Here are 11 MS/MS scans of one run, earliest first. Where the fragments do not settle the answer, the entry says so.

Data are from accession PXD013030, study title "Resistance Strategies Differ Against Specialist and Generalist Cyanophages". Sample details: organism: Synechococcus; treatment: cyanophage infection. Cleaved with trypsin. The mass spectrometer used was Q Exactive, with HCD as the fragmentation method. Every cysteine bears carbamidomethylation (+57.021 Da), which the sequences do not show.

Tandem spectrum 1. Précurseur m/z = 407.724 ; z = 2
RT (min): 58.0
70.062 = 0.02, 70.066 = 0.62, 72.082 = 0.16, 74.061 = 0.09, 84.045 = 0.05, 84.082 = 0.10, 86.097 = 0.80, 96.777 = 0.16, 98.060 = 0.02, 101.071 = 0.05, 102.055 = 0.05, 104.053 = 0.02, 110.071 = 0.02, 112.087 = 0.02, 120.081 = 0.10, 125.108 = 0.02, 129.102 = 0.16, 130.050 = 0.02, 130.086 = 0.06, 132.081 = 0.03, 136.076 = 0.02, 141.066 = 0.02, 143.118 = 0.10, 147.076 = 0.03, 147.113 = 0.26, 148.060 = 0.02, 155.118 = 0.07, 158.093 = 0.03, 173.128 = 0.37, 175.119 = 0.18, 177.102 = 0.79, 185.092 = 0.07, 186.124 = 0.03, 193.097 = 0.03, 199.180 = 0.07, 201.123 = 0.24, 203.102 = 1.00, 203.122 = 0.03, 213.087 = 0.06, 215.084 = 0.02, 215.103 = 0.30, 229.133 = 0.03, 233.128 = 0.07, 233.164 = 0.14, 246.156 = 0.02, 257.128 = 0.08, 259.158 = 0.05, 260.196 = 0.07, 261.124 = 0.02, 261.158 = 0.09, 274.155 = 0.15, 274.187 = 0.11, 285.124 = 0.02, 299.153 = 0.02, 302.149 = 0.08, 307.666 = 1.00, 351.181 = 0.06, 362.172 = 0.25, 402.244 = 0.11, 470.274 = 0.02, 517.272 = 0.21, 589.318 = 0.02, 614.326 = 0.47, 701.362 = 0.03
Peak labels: y1 at 175.119, y2 at 274.187, y3 at 402.244, y4 at 517.272, y5 at 614.326, y5++ at 307.666, y6 at 701.362, y6++ at 351.181, b2 at 201.123, y1-NH3 at 158.093, y5-NH3++ at 299.153, a2 at 173.128, internal SP at 185.092, internal PD at 213.087, immonium P at 70.066, immonium V at 72.082, immonium Q-NH3 at 84.045, immonium L/I at 86.097, immonium Q at 101.071, immonium R-NH3 at 112.087
Putative peptide: LSPDQVR (fairly confident)
Mods: none | Formula: C34H59N11O12 | Monoisotopic mass: 813.4345 Da | Matched intensity: 50% | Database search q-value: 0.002 | Order taken from the database: none

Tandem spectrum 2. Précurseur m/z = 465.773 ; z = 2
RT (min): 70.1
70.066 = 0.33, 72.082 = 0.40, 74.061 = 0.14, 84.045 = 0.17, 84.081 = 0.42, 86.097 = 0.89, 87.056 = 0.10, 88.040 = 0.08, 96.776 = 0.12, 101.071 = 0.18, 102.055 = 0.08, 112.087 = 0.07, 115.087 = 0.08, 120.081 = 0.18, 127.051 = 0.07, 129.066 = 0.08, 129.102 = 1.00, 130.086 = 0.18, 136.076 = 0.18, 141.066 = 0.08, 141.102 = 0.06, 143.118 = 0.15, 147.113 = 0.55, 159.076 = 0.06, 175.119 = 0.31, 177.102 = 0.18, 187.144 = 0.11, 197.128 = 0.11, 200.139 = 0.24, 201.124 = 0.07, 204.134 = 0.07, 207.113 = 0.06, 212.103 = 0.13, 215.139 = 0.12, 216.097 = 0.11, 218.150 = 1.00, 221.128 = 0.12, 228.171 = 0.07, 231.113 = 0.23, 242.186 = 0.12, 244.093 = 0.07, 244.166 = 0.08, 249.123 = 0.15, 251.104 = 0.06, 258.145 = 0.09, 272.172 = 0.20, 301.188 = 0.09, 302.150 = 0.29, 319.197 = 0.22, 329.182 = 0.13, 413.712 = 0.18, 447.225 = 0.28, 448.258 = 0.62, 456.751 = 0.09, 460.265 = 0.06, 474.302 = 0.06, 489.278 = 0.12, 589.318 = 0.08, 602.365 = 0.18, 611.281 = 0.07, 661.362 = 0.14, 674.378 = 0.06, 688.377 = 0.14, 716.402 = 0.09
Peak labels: y1 at 175.119, y4 at 474.302, y5 at 602.365, b2 at 159.076, b4 at 329.182, b2-H2O at 141.066, b3-H2O at 212.103, a4 at 301.188, immonium V at 72.082, immonium T at 74.061, immonium Q-NH3 at 84.045, immonium L/I at 86.097, immonium Q at 101.071, immonium R-NH3 at 112.087
Putative peptide: GTAVQVISR (tentative); alternatively LTLRDNAK (doubtful)

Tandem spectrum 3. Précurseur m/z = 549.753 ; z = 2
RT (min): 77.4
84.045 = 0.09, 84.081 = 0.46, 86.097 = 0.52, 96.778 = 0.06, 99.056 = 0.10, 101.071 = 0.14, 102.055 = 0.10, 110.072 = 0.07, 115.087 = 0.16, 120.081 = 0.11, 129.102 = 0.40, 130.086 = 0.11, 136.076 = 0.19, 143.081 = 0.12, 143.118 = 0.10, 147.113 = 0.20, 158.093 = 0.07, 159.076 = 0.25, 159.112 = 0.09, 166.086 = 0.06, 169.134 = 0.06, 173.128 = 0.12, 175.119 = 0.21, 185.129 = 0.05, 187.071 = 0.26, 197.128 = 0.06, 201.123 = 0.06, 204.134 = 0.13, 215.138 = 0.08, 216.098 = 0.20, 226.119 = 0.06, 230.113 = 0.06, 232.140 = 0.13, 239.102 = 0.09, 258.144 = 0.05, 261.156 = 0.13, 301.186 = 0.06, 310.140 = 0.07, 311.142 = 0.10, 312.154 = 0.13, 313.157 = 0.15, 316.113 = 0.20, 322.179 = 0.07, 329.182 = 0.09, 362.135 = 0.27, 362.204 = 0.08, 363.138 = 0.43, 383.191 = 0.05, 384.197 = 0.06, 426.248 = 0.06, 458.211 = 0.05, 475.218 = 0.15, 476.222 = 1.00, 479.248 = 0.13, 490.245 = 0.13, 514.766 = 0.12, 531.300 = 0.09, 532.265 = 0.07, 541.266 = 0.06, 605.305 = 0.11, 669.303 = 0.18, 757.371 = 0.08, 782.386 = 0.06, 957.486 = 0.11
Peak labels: -
Putative peptide: no confident match

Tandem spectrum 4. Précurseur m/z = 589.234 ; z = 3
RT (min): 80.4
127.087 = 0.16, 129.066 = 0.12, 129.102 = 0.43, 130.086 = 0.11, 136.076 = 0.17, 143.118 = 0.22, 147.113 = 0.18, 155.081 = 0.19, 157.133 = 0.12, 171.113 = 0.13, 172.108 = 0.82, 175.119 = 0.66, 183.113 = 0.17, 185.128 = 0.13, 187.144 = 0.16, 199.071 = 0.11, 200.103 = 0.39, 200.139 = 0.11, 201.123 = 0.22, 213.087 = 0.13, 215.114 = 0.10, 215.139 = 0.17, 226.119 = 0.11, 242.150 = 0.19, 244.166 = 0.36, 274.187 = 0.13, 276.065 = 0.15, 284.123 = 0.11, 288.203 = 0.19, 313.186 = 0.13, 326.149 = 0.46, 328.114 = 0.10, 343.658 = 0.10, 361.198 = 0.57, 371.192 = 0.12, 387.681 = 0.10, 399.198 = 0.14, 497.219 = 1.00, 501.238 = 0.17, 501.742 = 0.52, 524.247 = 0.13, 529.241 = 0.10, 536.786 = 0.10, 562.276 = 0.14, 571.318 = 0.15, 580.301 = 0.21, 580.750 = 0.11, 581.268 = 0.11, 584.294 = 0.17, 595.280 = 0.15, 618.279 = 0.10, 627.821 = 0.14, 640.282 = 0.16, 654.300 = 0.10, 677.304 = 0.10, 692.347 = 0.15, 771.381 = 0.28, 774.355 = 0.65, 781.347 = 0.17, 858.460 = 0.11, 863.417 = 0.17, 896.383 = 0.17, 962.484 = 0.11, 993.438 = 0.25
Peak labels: -
Putative peptide: unidentified

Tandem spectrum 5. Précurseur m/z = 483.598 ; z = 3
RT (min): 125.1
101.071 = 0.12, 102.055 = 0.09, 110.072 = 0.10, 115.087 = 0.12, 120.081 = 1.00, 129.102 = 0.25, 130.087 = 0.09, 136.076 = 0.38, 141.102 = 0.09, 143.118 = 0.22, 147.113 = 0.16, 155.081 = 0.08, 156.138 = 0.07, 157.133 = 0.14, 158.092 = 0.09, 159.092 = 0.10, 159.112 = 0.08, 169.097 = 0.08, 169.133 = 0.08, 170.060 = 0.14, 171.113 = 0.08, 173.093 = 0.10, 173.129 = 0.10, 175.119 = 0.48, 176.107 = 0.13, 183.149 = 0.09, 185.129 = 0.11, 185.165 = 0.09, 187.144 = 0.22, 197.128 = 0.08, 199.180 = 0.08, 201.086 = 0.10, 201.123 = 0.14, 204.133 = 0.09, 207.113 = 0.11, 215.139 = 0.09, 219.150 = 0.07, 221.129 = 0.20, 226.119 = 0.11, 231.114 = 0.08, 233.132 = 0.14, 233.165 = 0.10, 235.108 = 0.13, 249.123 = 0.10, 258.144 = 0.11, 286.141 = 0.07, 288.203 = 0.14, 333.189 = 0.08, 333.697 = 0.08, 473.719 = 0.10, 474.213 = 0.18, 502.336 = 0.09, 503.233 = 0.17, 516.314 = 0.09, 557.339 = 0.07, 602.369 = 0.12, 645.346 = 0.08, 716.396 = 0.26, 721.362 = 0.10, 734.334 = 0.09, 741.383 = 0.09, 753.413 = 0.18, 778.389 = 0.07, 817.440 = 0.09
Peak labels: -
Putative peptide: no peptide assigned

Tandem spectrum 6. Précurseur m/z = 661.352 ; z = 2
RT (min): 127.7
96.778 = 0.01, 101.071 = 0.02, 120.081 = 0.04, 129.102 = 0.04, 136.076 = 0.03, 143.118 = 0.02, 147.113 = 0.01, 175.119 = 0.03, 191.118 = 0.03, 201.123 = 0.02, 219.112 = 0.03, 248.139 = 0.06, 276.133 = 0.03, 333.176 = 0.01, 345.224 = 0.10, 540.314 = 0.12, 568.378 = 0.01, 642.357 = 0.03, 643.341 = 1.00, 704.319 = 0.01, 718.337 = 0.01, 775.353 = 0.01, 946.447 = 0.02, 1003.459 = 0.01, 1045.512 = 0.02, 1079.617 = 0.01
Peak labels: -
Putative peptide: none found

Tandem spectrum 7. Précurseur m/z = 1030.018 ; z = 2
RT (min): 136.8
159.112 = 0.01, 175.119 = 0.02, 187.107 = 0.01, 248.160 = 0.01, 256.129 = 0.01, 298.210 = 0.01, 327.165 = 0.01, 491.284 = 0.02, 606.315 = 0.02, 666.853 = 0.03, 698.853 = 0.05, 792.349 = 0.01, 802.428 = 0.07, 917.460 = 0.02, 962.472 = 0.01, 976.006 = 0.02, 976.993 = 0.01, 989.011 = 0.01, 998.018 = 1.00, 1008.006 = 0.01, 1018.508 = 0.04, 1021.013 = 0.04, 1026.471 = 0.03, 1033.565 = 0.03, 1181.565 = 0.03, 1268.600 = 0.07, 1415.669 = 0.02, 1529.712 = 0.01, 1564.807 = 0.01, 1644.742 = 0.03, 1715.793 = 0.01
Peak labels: -
Putative peptide: unknown
Several fragments fit a peptide of similar m/z: SVSAADNFSYTDPVDGSVTK (2+), giving b2 at 187.107, y2 at 248.160, y5 at 491.284, b8 at 792.349, y8 at 802.428, y9 at 917.460, y10 at 1018.508, y11 at 1181.565, y12 at 1268.600, y13 at 1415.669, y14 at 1529.712, y15 at 1644.742

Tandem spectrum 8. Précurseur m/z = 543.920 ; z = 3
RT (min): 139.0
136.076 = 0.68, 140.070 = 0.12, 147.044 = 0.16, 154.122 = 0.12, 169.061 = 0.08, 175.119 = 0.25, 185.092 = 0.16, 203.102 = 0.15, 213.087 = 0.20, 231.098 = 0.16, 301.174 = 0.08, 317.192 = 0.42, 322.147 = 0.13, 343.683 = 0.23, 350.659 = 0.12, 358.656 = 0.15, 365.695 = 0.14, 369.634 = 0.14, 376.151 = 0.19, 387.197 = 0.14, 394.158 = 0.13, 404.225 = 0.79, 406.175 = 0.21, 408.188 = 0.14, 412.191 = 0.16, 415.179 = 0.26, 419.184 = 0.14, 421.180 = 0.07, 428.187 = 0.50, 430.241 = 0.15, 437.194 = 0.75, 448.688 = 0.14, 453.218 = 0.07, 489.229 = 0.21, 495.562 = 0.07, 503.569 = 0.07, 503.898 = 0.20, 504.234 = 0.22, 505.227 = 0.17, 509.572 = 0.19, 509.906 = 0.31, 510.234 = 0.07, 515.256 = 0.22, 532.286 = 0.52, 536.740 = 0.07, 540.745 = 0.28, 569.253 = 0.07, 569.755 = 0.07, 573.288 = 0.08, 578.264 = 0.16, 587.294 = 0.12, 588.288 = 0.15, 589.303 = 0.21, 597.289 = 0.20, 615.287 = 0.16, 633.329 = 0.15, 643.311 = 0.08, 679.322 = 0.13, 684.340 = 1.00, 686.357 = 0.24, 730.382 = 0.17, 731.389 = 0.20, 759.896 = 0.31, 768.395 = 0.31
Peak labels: -
Putative peptide: unknown

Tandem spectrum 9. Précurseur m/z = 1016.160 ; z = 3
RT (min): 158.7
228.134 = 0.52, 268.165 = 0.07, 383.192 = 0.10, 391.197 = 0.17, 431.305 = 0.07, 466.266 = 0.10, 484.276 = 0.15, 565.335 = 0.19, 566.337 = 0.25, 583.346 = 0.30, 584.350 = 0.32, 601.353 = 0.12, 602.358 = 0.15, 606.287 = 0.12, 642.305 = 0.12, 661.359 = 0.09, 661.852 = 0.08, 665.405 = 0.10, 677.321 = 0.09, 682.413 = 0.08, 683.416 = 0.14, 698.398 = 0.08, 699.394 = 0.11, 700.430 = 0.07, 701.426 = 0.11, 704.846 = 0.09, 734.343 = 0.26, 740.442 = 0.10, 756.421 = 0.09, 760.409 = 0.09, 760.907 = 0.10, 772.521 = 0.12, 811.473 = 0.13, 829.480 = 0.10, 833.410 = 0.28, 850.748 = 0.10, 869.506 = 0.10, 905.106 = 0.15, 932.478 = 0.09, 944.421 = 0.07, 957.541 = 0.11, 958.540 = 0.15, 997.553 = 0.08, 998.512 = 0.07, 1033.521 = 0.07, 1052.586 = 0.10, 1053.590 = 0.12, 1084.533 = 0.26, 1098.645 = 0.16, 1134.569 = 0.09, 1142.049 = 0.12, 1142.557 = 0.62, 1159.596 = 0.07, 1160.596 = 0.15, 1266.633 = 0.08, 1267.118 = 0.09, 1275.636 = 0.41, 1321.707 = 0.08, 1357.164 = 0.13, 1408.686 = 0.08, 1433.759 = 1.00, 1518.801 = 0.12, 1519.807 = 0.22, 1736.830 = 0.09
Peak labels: -
Putative peptide: not identified

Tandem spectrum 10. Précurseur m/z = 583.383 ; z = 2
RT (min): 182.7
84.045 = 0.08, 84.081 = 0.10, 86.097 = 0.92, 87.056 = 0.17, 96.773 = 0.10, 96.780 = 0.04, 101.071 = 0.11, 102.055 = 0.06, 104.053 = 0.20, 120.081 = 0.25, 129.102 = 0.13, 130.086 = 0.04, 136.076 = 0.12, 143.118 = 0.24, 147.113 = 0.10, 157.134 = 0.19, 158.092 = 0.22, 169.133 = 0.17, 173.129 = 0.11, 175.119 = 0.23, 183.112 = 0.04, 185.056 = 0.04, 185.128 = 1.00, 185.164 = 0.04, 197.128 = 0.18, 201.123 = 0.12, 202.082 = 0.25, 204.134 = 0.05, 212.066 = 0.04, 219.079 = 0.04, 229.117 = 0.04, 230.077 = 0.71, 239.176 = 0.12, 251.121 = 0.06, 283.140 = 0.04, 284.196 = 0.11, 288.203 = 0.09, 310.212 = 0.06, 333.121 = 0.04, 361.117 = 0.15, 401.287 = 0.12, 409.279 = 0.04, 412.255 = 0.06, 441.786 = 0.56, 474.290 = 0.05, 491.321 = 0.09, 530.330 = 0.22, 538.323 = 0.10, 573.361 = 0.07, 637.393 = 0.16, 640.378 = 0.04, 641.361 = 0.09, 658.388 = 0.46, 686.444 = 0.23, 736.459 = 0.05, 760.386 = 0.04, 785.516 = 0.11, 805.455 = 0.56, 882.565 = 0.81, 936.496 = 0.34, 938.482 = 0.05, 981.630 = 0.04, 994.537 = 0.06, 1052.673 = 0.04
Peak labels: -
Putative peptide: unassigned

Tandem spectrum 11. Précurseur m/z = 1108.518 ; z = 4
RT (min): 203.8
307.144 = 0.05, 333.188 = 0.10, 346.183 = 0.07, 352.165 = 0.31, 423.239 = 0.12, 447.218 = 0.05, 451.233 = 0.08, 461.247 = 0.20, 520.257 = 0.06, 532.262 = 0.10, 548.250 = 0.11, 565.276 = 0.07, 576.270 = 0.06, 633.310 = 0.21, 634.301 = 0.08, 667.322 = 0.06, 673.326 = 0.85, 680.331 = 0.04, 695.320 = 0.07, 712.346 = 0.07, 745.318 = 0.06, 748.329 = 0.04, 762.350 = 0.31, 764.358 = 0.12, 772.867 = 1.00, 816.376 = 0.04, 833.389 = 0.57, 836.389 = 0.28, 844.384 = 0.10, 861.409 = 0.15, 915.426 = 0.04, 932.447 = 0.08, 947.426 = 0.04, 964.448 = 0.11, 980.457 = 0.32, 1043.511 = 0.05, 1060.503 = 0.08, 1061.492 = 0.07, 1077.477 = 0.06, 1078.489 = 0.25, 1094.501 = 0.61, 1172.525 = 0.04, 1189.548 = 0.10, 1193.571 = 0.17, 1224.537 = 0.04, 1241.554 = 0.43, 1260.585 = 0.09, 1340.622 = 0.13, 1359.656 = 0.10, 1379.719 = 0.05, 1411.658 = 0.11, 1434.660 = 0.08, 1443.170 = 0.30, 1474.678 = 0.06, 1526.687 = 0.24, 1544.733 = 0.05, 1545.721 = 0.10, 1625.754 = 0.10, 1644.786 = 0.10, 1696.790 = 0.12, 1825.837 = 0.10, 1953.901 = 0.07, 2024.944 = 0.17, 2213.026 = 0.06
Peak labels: -
Putative peptide: no peptide assigned